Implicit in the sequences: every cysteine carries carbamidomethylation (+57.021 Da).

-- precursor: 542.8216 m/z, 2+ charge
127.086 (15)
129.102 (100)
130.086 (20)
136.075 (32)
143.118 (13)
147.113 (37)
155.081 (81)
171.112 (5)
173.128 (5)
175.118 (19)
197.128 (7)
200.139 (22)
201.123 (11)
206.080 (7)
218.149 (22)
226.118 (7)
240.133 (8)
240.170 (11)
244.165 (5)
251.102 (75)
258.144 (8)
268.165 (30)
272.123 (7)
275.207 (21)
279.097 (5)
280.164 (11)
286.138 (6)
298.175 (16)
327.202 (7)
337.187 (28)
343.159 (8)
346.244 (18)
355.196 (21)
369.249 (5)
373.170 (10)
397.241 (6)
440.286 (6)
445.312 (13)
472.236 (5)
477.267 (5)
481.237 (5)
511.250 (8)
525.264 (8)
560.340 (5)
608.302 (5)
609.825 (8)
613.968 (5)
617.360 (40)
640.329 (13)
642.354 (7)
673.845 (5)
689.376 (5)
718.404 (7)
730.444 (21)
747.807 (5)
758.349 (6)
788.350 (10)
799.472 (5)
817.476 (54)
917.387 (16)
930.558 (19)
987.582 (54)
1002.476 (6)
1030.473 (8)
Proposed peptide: PGLSIGDVAKK
Probability: 75%
Next best: PGISIGDVAKK [25%]
I/L variants: identical fragment masses.
Matched peaks (first sequence):
129.102	y1-H2O+
155.081	b2+
817.476	y8+
987.582	y10+
617.360	y6+
147.113	y1+
268.165	b3+
337.187	b4-H2O+
200.139	internal-AK
275.207	y2+
730.444	y7+
355.196	b4+
130.086	y1-NH3+
930.558	y9+
346.244	y3+
127.086	a2+
640.329	b7+
143.118	internal-GL-CO
445.312	y4+
201.123	internal-LS
240.170	a3+
373.170	internal-SIGD
258.144	internal-GLS
343.159	internal-GDVA
240.133	internal-GLS-H2O
272.123	internal-GDV
327.202	a4+
286.138	internal-IGD
799.472	y8-H2O+
560.340	y5+
173.128	internal-LS-CO
171.112	internal-GL

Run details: Sample species: Homo sapiens. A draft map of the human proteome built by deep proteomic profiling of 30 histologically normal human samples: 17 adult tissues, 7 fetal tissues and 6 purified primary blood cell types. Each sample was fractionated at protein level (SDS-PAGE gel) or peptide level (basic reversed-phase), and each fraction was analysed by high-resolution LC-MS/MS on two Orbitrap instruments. Experimental condition: clinical group: histologically normal; time: fetal; material: testis; extract: basic reversed-phase peptide fractionation; method: basic reversed-phase fractionation, LTQ Orbitrap Elite; fraction: 04. The fragmentation method was HCD.